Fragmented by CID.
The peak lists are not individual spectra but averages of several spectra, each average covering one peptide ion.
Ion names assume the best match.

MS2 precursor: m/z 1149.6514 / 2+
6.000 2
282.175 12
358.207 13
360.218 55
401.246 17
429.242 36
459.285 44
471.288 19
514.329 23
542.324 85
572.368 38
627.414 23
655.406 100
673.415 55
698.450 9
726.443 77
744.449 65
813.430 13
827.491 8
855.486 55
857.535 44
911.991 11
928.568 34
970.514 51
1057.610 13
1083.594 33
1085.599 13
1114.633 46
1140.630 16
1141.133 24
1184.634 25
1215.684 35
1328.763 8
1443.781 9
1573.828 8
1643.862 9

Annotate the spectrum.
{"360.218": "y3 +VNK", "459.285": "y4 +V", "572.368": "y5 +L", "673.415": "y6 +T", "744.449": "y7 +A", "857.535": "y8 +L", "928.568": "y9 +A", "1057.610": "y10 +E", "1114.633": "y11 +G", "1215.684": "y12 +T", "1328.763": "y13 +I", "1443.781": "y14 +D", "1643.862": "y16 +AE", "282.175": "b3 +APL", "429.242": "b4 +F", "542.324": "b5 +I", "655.406": "b6 +I", "726.443": "b7 +A", "855.486": "b8 +E", "970.514": "b9 +D", "1083.594": "b10 +I", "1184.634": "b11 +T", "813.430": "y16-H2O²⁺", "401.246": "a4", "514.329": "a5", "627.414": "a6", "698.450": "a7", "827.491": "a8", "1140.630": "p-H2O²⁺", "1141.133": "p-NH3²⁺", "358.207": "int(PLF)", "471.288": "int(PLFI)"}

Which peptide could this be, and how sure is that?
APLFIIAEDITGEALATLVVNK 98%